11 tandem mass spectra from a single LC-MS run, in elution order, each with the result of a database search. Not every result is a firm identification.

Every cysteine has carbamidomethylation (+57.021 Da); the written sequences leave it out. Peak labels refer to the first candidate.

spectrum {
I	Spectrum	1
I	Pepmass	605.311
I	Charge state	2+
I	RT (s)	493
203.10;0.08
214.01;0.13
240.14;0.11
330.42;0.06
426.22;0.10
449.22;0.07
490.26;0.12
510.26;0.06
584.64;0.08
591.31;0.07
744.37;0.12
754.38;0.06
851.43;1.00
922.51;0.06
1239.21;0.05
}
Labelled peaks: y4 at 591.31 | y5 +Y at 754.38 | y6 +P at 851.43 | y6 2+ at 426.22 | y7 2+ +K at 490.26 | a2 at 203.10
Matches:
1. TEKPYK[Lactyl]SER, probability 80%

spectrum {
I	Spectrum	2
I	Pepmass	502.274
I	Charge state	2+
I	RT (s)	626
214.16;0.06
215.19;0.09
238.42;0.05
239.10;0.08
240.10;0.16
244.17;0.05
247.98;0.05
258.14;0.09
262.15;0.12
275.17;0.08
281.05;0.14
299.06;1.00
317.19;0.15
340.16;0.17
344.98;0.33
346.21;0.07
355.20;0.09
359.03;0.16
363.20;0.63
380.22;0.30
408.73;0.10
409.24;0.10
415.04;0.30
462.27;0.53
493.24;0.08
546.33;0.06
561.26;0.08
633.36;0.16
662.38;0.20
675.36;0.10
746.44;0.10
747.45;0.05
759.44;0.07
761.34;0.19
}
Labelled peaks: y2 +QK at 275.17 | y3 +A at 346.21 | y4 +K[Lactyl] at 546.33 | y5 +S at 633.36 | y6 +L at 746.44 | y2-NH3 at 258.14 | b2-H2O at 240.10
Matches:
1. EQLSK[Lactyl]AQK, probability 30%
2. QELRMAQK, probability 5%
Another sequence also explains some of the peaks.

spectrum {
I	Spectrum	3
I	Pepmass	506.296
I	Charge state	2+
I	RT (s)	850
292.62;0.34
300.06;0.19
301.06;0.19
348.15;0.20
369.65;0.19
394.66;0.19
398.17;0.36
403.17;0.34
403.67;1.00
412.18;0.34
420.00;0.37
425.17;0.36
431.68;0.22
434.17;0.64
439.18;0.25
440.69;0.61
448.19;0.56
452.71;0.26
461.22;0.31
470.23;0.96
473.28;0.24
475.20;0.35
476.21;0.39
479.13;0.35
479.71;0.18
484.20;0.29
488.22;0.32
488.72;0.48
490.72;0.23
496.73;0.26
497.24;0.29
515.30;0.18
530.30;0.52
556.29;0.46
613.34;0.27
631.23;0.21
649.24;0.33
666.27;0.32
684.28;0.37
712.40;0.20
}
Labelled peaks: y4 at 613.34 | y5 +V at 712.40
Matches:
1. LSVVHEK[Lactyl]K, probability 25%
2. LSVVHEKK[Lactyl], probability 5%
Localization is not certain.

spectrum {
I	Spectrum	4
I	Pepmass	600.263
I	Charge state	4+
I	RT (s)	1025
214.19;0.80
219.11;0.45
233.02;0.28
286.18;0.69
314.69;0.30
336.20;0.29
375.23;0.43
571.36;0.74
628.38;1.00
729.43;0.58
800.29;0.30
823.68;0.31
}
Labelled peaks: y2 +K[Lactyl]R at 375.23 | y4 +PV at 571.36 | y4 2+ at 286.18 | y5 +G at 628.38 | y5 2+ at 314.69 | y6 +T at 729.43 | b2 +FA at 219.11
Matches:
1. FASDDEHDEHDENGATGPVK[Lactyl]R, probability 40%

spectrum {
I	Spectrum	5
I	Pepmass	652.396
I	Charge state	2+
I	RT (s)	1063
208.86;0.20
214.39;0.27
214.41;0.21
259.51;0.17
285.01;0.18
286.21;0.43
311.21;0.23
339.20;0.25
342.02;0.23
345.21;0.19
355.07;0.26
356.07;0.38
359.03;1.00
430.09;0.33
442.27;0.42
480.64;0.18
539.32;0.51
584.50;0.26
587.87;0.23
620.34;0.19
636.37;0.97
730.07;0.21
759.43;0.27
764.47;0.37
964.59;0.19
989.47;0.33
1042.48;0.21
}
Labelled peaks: y3 +PTK at 345.21 | y4 +P at 442.27 | y6 +PP at 636.37 | y8 +K[Lactyl]K at 964.59 | y10 2+ +PI at 587.87 | b4 at 339.20 | b5 +K[Lactyl] at 539.32 | b7 +KP at 764.47 | a4 at 311.21
Matches:
1. AGPIK[Lactyl]KPPPPTK isolated at M+1, probability 75%

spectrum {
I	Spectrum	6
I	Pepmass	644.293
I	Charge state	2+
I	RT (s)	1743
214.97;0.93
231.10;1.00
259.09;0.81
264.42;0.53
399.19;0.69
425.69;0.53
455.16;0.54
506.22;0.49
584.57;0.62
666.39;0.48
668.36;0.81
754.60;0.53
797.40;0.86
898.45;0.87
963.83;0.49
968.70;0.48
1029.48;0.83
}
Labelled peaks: y5 at 668.36 | y6 +E at 797.40 | y7 +T at 898.45 | y8 +M at 1029.48 | b2 +EE at 259.09 | a2 at 231.10
Matches:
1. EEMTESK[Lactyl]FSK, probability 35%
2. EEMTESKFSK[Lactyl], probability 5%
Localization is not certain.

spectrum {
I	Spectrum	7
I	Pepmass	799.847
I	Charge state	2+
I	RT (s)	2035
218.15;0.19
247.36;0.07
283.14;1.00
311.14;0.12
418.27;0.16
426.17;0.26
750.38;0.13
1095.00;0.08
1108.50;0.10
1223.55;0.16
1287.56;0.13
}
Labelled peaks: y2 +AK at 218.15 | y3 +K[Lactyl] at 418.27 | y6 +NM[Oxidation]A at 750.38 | y11 at 1287.56 | b2 +YF at 311.14 | b3 +D at 426.17 | y11-CH4SO at 1223.55 | a2 at 283.14
Matches:
1. YFDSGDYNM[Oxidation]AK[Lactyl]AK isolated at M+1, probability 40%

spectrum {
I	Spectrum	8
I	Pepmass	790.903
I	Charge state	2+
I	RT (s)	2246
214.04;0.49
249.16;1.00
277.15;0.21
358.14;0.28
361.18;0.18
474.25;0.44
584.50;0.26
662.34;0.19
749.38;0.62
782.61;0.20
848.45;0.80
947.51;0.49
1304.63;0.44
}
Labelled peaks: y3 +GER at 361.18 | y5 +TK[Lactyl] at 662.34 | y6 +S at 749.38 | y7 +V at 848.45 | y8 +V at 947.51 | y8 2+ at 474.25 | y11 +DNQ at 1304.63 | b2 +YI at 277.15 | a2 at 249.16 | internal DNQ at 358.14
Matches:
1. YIDNQVVSTK[Lactyl]GER, probability 90%

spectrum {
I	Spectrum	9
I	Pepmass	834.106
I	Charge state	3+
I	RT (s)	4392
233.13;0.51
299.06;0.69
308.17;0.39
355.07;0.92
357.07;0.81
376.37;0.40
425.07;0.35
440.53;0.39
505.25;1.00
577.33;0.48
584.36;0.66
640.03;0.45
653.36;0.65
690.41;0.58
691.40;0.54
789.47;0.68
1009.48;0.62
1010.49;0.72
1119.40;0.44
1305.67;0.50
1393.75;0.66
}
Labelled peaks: y4 at 577.33 | y5 +I at 690.41 | y6 +V at 789.47 | b3 +LGH at 308.17 | b6 +VVM[Oxidation] at 653.36 | b10 at 1009.48 | b10 2+ at 505.25 | b10 isotope at 1010.49
Matches:
1. LGHVVM[Oxidation]GNNAVSPYQQVIEK[Lactyl]TK, probability 40%

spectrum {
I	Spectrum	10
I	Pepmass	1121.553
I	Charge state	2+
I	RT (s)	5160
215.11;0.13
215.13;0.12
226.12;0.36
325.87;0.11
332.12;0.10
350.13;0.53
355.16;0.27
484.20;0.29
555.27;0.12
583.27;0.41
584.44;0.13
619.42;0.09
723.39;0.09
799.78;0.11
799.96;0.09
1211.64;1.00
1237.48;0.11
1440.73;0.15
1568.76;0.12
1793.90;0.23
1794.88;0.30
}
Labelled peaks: y5 at 723.39 | y9 at 1211.64 | y12 +EEV at 1568.76 | y14 +PQ at 1793.90 | b3 +EGY at 350.13 | b3-H2O at 332.12 | internal PQ at 226.12 | internal PQE at 355.16 | internal PQEE at 484.20 | internal PQEEV at 583.27
Matches:
1. EGYVPQEEVPVYENK[Lactyl]YVK, probability 35%

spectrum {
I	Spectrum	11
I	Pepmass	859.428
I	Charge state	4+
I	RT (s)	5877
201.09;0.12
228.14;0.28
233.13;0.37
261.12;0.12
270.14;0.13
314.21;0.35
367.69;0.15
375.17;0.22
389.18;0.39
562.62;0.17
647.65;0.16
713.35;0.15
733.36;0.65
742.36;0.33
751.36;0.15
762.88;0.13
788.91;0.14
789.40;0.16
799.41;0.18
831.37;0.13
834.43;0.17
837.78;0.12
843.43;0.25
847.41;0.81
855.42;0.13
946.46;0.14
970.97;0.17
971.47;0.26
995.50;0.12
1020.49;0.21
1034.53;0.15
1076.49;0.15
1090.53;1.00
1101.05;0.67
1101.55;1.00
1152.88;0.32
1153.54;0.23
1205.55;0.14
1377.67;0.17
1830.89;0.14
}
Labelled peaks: y6 at 733.36 | y7 +N at 847.41 | y8 +V at 946.46 | y10 +GS at 1090.53 | y13 +TSV at 1377.67 | b2 +LK[Lactyl] at 314.21 | b14 2+ at 751.36 | b16 2+ +LA at 843.43 | b16 3+ at 562.62 | b14-H2O 2+ at 742.36 | b15-NH3 2+ at 799.41 | b16-H2O 2+ at 834.43 | b19-H2O 2+ at 970.97 | b19-NH3 2+ at 971.47 | b20-H2O 2+ at 1020.49 | internal AE at 201.09
Matches:
1. LK[Lactyl]TEQGGAHFSVSSLAEGSVTSVGSVNPAENFR, probability 40%

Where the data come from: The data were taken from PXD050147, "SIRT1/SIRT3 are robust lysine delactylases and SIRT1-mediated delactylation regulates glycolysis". Taxon: Homo sapiens. The study asks whether the sirtuins SIRT1 and SIRT3 remove lysine lactylation (Kla) and which proteins they target. Proteins from wild-type, SIRT1 knockout and SIRT3 knockout HepG2 cells were digested, and lactylated or acetylated peptides were enriched with pan-specific antibodies and quantified. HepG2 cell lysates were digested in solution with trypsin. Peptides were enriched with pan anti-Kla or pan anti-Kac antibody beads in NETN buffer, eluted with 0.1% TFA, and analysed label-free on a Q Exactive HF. Experimental condition: strain: HepG2; material: cells; health: hepatoblastoma; genotype: SIRT1 knockout; extract: lysine lactylation peptide enrichment (pan anti-Kla). The digest was prepared with trypsin. The mass spectrometer used was Q Exactive HF, with HCD as the fragmentation method.